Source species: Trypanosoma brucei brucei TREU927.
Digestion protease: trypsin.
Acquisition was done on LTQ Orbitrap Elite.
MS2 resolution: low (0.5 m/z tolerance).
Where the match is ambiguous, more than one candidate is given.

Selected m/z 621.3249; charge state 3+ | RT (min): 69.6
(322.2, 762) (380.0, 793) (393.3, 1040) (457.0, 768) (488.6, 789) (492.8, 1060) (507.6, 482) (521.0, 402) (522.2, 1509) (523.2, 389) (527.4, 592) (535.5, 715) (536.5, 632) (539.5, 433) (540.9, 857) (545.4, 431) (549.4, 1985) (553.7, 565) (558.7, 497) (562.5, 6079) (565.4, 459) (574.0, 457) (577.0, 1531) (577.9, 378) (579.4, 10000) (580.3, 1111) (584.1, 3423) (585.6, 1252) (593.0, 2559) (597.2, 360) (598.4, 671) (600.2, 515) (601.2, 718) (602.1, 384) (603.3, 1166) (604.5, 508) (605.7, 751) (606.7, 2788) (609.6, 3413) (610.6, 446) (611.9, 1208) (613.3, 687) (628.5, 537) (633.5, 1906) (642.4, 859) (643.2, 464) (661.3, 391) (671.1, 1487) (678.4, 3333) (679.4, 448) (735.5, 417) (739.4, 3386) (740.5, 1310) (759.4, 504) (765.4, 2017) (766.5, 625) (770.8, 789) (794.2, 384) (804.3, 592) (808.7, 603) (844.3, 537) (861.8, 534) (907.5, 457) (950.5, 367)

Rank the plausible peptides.
LDFHLIPNFSVGEAFR (confidence 99%)

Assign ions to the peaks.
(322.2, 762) [y2+] (380.0, 793) [?] (393.3, 1040) [y3+] (457.0, 768) [?] (488.6, 789) [?] (492.8, 1060) [?] (507.6, 482) [?] (521.0, 402) [?] (522.2, 1509) [y4+] (523.2, 389) [y4+ M+1] (527.4, 592) [?] (535.5, 715) [?] (536.5, 632) [?] (539.5, 433) [?] (540.9, 857) [?] (545.4, 431) [?] (549.4, 1985) [b9++] (553.7, 565) [?] (558.7, 497) [?] (562.5, 6079) [y10++] (565.4, 459) [?] (574.0, 457) [?] (577.0, 1531) [?] (577.9, 378) [?] (579.4, 10000) [y5+] (580.3, 1111) [y5+ M+1] (584.1, 3423) [b10-H2O++ or y15+++] (585.6, 1252) [?] (593.0, 2559) [b10++] (597.2, 360) [?] (598.4, 671) [?] (600.2, 515) [?] (601.2, 718) [?] (602.1, 384) [?] (603.3, 1166) [?] (604.5, 508) [?] (605.7, 751) [?] (606.7, 2788) [?] (609.6, 3413) [?] (610.6, 446) [?] (611.9, 1208) [?] (613.3, 687) [?] (628.5, 537) [?] (633.5, 1906) [b11-H2O++] (642.4, 859) [b11++] (643.2, 464) [?] (661.3, 391) [y6-NH3+] (671.1, 1487) [b12++] (678.4, 3333) [y6+] (679.4, 448) [y6+ M+1] (735.5, 417) [?] (739.4, 3386) [b6+] (740.5, 1310) [b6+ M+1] (759.4, 504) [?] (765.4, 2017) [y7+] (766.5, 625) [y7+ M+1] (770.8, 789) [?] (794.2, 384) [?] (804.3, 592) [?] (808.7, 603) [?] (844.3, 537) [?] (861.8, 534) [?] (907.5, 457) [?] (950.5, 367) [b8+]

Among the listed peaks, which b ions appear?
b6, b8, b9, b10, b11 and b12.

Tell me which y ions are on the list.
y2, y3, y4, y5, y6, y7 and y10.

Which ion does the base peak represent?
The annotation at m/z 579.4 is y5+, which stands for the last 5 residues (GEAFR), charge 1+.